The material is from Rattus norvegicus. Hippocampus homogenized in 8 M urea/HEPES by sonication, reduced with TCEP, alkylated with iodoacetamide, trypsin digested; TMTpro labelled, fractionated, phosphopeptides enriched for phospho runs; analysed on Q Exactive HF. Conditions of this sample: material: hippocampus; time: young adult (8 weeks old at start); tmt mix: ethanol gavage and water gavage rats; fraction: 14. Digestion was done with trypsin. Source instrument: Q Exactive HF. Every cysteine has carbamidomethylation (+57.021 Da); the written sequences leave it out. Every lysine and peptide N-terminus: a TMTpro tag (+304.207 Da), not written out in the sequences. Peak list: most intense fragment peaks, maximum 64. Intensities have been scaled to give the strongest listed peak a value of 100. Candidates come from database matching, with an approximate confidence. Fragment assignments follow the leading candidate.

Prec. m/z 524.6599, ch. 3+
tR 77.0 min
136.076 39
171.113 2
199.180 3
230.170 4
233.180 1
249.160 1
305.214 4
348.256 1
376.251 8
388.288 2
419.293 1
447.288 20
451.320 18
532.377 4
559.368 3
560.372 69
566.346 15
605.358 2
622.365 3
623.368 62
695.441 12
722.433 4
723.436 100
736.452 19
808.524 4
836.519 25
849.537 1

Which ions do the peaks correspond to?
mz,ion
451.320,y1 +K
566.346,y2 +D
623.368,y3 +G
736.452,y4 +I
849.537,y5 +I
376.251,b1 +A
447.288,b2 +A
560.372,b3 +L
723.436,b4 +Y
836.519,b5 +I
605.358,y3-H2O
348.256,a1
419.293,a2
532.377,a3
695.441,a4
808.524,a5
171.113,int(IG)
136.076,immonium Y
305.214,intact tag

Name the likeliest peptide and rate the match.
AALYIIGDK
Confidence: very high
Alternatives: none found

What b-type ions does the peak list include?
b1, b2, b3, b4 and b5.

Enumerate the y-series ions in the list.
y1, y2, y3, y4 and y5.